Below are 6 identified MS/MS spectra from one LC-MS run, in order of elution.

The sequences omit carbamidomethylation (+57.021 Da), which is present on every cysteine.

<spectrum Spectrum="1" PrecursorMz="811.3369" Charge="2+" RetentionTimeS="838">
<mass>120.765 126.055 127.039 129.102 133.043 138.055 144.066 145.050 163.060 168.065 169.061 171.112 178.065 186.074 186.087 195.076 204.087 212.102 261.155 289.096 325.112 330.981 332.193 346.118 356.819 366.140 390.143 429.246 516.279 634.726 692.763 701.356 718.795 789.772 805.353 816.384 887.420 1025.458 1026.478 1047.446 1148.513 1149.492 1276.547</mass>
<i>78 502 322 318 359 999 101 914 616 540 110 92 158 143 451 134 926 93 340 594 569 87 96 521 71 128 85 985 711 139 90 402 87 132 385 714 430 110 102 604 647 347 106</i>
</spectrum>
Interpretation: GQCQTCAN(+0.98)GQSPAGGK
Probability: 0.99
Precursor error: -1.7 ppm | Cleavages seen: 10 of 15 | Neutral mass: 1620.659 Da
Ion assignments:
* 129.102 = y1-H2O
* 133.043 = immonium C(cam)
* 169.061 = b2-NH3
* 186.087 = b2
* 261.155 = y3
* 289.096 = internal QC
* 332.193 = y4
* 346.118 = b3
* 390.143 = internal CQT
* 429.246 = y5
* 516.279 = y6
* 701.356 = y8
* 718.795 = y14++
* 816.384 = y9
* 887.420 = y10
* 1047.446 = y11
* 1276.547 = y13

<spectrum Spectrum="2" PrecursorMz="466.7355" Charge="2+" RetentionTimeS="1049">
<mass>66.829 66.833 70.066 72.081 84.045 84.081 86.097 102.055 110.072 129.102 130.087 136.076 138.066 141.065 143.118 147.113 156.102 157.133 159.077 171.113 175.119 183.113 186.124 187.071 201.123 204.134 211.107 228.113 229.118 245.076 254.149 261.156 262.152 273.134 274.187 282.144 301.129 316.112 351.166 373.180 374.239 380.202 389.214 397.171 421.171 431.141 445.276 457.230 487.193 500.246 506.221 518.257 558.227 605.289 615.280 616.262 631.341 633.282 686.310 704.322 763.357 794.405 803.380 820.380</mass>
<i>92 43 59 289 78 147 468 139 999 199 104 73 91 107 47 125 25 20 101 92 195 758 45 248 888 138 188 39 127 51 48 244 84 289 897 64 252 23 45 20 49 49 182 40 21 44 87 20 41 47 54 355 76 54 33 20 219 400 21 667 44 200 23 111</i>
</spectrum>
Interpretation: HYADALGGK picked at isotope +1
Probability: 0.99
Cleavages seen: 7 of 8 | From protein: Aminoacyl-histidine dipeptidase (GL50803_0015832, A0A644FAV9) | Neutral mass: 931.456 Da (M+1 peak)
Ion assignments:
* 84.081 = immonium K-NH3
* 86.097 = immonium L/I
* 110.072 = immonium H
* 129.102 = y1-H2O
* 130.087 = y1-NH3
* 136.076 = immonium Y
* 147.113 = y1
* 186.124 = y2-H2O
* 204.134 = y2
* 261.156 = y3
* 273.134 = a2
* 301.129 = b2
* 374.239 = y4
* 421.171 = internal YADA
* 445.276 = y5
* 457.230 = precursor-H2O++
* 487.193 = b4
* 558.227 = b5
* 631.341 = y7
* 794.405 = y8

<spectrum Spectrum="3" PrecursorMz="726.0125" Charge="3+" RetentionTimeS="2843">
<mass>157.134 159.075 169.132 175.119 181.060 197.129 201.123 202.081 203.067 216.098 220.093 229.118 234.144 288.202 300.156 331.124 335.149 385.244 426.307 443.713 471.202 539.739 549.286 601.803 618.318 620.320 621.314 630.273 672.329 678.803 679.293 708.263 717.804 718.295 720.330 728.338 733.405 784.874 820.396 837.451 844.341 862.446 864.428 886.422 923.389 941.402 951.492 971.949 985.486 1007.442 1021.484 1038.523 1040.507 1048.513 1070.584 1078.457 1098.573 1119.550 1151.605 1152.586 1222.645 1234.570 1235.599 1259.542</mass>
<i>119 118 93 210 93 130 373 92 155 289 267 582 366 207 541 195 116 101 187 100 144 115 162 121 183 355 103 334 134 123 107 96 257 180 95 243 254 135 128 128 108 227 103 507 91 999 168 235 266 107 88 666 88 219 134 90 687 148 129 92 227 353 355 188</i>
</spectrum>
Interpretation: RQQCVVDVLHPGCTYESK
Probability: 0.90
Precursor error: -2.0 ppm | Cleavages seen: 7 of 17 | From protein: Ribosomal protein S24 (GL50803_0010367, A8B593) | Neutral mass: 2175.016 Da | Specificity: one end was not made by the enzyme
Ion assignments:
* 234.144 = y2
* 443.713 = b7++
* 471.202 = y8++
* 539.739 = y9++
* 618.318 = b10++
* 672.329 = b5
* 708.263 = internal PGCTYE
* 720.330 = precursor-NH3+++
* 844.341 = y7
* 886.422 = b7
* 923.389 = y8-H2O
* 941.402 = y8
* 971.949 = b16++
* 985.486 = b8
* 1078.457 = y9
* 1098.573 = b9

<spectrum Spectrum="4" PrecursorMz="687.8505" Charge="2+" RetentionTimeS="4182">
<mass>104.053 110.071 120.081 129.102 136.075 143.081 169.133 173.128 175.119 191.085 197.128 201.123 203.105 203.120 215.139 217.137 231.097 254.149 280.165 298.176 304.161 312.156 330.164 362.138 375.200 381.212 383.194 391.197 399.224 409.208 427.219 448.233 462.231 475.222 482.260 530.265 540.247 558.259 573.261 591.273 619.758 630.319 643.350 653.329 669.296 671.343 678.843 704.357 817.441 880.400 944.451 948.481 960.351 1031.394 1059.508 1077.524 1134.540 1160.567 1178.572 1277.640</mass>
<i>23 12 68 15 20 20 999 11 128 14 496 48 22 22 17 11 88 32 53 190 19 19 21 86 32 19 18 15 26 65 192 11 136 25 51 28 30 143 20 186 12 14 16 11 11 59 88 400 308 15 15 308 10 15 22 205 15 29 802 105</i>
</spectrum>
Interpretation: PVTEMILESAER
Probability: 0.99
Precursor error: +0.3 ppm | Cleavages seen: 11 of 11 | From protein: NADH oxidase (GL50803_0033769, A0A644EYY1) | Neutral mass: 1373.686 Da
Ion assignments:
* 104.053 = immonium M
* 169.133 = a2
* 173.128 = internal VT-CO
* 175.119 = y1
* 197.128 = b2
* 201.123 = internal VT
* 231.097 = internal TE
* 280.165 = b3-H2O
* 298.176 = b3
* 304.161 = y2
* 312.156 = internal VTE-H2O
* 330.164 = internal VTE
* 362.138 = internal TEM
* 375.200 = y3
* 399.224 = a4
* 409.208 = b4-H2O
* 427.219 = b4
* 462.231 = y4
* 475.222 = internal TEMI
* 530.265 = y9-H2O++
* 540.247 = b5-H2O
* 558.259 = b5
* 573.261 = y5-H2O
* 591.273 = y5
* 630.319 = y11-H2O++
* 643.350 = a6
* 653.329 = b6-H2O
* 671.343 = b6
* 678.843 = precursor-H2O++
* 704.357 = y6
* 817.441 = y7
* 948.481 = y8
* 1059.508 = y9-H2O
* 1077.524 = y9
* 1160.567 = y10-H2O
* 1178.572 = y10
* 1277.640 = y11

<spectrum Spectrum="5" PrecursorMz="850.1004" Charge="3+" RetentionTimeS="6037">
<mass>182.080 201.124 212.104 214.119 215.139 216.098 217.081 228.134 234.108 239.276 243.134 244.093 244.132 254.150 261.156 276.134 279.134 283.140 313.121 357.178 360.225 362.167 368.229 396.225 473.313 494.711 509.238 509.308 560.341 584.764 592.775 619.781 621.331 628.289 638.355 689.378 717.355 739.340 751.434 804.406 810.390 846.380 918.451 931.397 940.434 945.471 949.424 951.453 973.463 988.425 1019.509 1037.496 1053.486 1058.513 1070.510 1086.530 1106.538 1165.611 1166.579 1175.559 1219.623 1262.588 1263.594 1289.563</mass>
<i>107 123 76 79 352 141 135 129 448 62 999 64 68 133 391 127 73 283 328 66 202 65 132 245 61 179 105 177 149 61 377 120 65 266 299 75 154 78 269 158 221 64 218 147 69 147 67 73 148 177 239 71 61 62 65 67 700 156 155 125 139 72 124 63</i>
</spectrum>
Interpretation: IEIPANIIEGDYLSTNDESLVNK picked at isotope +1
Probability: 0.99
Cleavages seen: 14 of 22 | From protein: Multidrug resistance-associated protein 1 (GL50803_0028379, A8B3T0) | Neutral mass: 2547.279 Da (M+1 peak)
Ion assignments:
* 201.124 = internal LS
* 214.119 = internal VN
* 215.139 = a2
* 216.098 = internal TN
* 217.081 = internal ES
* 228.134 = internal NI
* 243.134 = b2
* 244.132 = y2-NH3
* 261.156 = y2
* 283.140 = internal PAN
* 360.225 = y3
* 396.225 = internal IPAN
* 473.313 = y4
* 509.308 = internal PANII
* 560.341 = y5
* 621.331 = b6-NH3
* 638.355 = b6
* 689.378 = y6
* 751.434 = b7
* 804.406 = y7
* 918.451 = y8
* 1019.509 = y9
* 1106.538 = y10
* 1165.611 = b11
* 1219.623 = y11

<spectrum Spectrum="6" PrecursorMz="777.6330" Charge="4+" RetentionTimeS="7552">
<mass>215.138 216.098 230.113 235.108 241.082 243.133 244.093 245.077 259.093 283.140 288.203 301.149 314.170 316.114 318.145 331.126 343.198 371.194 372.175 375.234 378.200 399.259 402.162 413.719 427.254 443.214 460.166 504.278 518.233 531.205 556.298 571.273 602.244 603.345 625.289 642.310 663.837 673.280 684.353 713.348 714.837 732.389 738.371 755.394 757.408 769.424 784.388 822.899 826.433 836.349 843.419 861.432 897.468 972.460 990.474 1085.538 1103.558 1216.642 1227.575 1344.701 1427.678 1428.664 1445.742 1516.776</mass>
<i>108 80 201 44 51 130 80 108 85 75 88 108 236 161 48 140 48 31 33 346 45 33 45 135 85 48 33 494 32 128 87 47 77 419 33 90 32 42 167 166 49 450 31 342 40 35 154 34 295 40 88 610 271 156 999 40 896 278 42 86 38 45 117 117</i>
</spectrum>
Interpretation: IAELEQAAASQDEAYATQILEEEVESLR picked at isotope +1
Probability: 0.99
Cleavages seen: 21 of 27 | Neutral mass: 3106.503 Da (M+1 peak)
Ion assignments:
* 215.138 = internal EL-CO
* 216.098 = internal SQ
* 230.113 = internal TQ
* 235.108 = internal AY
* 241.082 = internal EE-H2O
* 243.133 = internal EL
* 244.093 = internal QD
* 245.077 = internal DE
* 259.093 = internal EE
* 283.140 = internal ATQ-H2O
* 288.203 = y2
* 301.149 = internal ATQ
* 314.170 = b3
* 316.114 = internal DEA
* 331.126 = internal SQD
* 343.198 = internal TQI
* 371.194 = internal LEQ
* 372.175 = internal ELE
* 375.234 = y3
* 399.259 = a4
* 402.162 = internal ASQD
* 427.254 = b4
* 443.214 = internal AELE
* 460.166 = internal SQDE
* 504.278 = y4
* 556.298 = b5
* 603.345 = y5
* 684.353 = b6
* 732.389 = y6
* 738.371 = b7-NH3
* 755.394 = b7
* 826.433 = b8
* 843.419 = y7-H2O
* 861.432 = y7
* 897.468 = b9
* 972.460 = y8-H2O
* 990.474 = y8
* 1085.538 = y9-H2O
* 1103.558 = y9
* 1216.642 = y10
* 1227.575 = b12
* 1344.701 = y11
* 1427.678 = b14
* 1445.742 = y12
* 1516.776 = y13

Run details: In terms of species, the sample is from Giardia lamblia ATCC 50803. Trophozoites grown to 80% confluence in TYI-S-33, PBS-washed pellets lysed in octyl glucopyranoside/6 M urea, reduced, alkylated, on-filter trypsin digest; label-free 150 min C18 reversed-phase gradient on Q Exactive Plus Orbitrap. The sample: material: trophozoite cells; medium: TYI-S-33; strain: WB-C6; genotype: parental, metronidazole sensitive. Digestion enzyme: trypsin. Instrument and fragmentation method: Q Exactive Plus, HCD.